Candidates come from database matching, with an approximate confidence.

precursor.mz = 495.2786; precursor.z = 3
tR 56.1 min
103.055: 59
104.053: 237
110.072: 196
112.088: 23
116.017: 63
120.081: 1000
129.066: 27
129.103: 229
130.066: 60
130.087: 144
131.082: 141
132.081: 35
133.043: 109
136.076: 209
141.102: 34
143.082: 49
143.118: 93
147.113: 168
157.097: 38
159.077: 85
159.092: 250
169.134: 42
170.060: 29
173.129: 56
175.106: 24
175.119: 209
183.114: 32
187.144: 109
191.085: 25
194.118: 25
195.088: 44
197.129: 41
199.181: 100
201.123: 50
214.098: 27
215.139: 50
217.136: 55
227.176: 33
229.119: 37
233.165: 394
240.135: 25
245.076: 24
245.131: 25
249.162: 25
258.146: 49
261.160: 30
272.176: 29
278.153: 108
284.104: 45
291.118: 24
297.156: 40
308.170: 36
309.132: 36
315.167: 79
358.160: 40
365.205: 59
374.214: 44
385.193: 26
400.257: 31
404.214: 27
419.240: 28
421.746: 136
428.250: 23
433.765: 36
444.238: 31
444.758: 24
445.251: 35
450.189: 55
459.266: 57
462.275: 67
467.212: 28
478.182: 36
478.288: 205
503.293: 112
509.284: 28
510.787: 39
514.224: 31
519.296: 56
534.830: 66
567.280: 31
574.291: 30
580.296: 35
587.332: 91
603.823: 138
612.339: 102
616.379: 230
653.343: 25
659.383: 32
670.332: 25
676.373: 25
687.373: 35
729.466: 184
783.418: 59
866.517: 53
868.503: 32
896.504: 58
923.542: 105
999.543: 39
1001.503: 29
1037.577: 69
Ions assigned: y1 = 175.119, y4 = 503.293, y5 = 616.379, y6 = 729.466, y7 = 866.517, y7++ = 433.765, y8 = 923.542, y8++ = 462.275, y9 = 1037.577, y9++ = 519.296, y10++ = 612.339, b2 = 261.160, y9-NH3++ = 510.787, y10-NH3++ = 603.823, a2 = 233.165, a3 = 419.240, int(LS-CO) = 173.129, int(LS-H2O) = 183.114, int(GH) = 195.088, int(LL-CO) = 199.181, int(LS) = 201.123, int(LL) = 227.176, int(GHL) = 308.170, int(NGH) = 309.132, Imm-H = 110.072, Imm-R-NH3 = 112.088, Imm-F = 120.081, Imm-W = 159.092
Call: FIWNGHLLSQIR (confidence 0.99)
Modifications: none
Elemental formula: C70H106N20O16
Precursor mass error: +3.0 ppm
Cleavages seen: 8 of 11
Precursor neutral mass: 1482.814 Da

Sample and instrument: Protein digestion was performed with trypsin. Frag. method: HCD.